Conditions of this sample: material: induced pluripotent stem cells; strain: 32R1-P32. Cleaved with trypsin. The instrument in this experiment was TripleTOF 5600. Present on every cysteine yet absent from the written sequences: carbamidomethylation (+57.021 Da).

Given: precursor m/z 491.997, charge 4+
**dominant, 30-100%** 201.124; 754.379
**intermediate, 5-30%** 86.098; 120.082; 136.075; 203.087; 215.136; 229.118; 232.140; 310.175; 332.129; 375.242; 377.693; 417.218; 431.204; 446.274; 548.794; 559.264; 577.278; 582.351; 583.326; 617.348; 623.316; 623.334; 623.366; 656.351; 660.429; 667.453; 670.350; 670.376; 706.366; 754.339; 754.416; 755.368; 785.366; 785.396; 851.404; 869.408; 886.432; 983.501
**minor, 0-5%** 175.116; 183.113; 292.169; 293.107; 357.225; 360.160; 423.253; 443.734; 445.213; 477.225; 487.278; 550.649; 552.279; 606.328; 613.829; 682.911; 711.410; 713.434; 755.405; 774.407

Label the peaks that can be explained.
175.116 -> y1 +R, 375.242 -> y3 +SL, 446.274 -> y4 +A, 583.326 -> y5 +H, 292.169 -> y5^2+, 670.376 -> y6 +S, 785.396 -> y7 +D, 886.432 -> y8 +T, 983.501 -> y9 +P, 548.794 -> y10^2+ +L, 869.408 -> b7, 357.225 -> y3-18, 851.404 -> b7-18, 86.098 -> L/I immonium, 120.082 -> F immonium, 136.075 -> Y immonium

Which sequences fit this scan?
- IQTSFYELPTDSHASLR, 99%

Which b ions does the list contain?
b7.

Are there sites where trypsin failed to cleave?
No missed cleavages.

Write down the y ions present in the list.
y1, y3, y4, y5, y6, y7, y8, y9 and y10.